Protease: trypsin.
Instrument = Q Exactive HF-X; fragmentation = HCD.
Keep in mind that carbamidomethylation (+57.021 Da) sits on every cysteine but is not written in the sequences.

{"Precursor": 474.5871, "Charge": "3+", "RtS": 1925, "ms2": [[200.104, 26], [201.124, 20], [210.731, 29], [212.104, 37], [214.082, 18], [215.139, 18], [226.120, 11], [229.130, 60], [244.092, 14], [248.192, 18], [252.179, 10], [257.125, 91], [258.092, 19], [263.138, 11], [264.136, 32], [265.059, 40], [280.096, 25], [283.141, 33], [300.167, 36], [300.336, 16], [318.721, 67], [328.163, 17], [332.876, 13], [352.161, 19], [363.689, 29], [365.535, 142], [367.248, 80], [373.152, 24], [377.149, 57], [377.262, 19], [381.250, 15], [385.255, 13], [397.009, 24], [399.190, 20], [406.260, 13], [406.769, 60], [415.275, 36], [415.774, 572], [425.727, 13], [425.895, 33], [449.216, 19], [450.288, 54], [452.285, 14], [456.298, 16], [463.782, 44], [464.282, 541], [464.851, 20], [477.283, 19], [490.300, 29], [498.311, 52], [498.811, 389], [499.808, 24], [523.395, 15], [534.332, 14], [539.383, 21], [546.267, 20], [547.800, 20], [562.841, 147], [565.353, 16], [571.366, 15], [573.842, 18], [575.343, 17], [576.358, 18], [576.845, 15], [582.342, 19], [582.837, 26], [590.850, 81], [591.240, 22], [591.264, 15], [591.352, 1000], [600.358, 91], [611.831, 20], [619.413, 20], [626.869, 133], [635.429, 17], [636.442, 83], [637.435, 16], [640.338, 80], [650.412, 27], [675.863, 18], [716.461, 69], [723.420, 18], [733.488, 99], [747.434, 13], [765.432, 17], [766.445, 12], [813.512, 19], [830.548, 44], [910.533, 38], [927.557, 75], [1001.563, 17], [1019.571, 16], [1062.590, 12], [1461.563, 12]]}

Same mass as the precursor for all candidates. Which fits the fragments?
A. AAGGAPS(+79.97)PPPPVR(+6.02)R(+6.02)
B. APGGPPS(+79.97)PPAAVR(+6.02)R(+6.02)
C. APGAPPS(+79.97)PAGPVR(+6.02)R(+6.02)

AAGGAPS(+79.97)PPPPVR(+6.02)R(+6.02), labeled A.

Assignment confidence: almost certain
Explained peaks:
591.352: y12-H3PO4²⁺
415.774: y7²⁺
498.811: y9-H3PO4²⁺
562.841: y11-H3PO4²⁺
626.869: y13-H3PO4²⁺
733.488: y6
257.125: b4
636.442: y5
640.338: y12²⁺
367.248: y6²⁺
716.461: y6-NH3
318.721: y5²⁺
229.130: a4
450.288: y8-H3PO4²⁺
830.548: y7
265.059: int PS(+79.97)
300.167: a5
283.141: int GGAP
650.412: int PPPPVR(+6.02)
200.104: b3
539.383: y4
547.800: y9²⁺
611.831: y11²⁺
619.413: y5-NH3
813.512: y7-NH3
675.863: y13²⁺
328.163: b5
534.332: y10-H3PO4²⁺
226.120: int GAP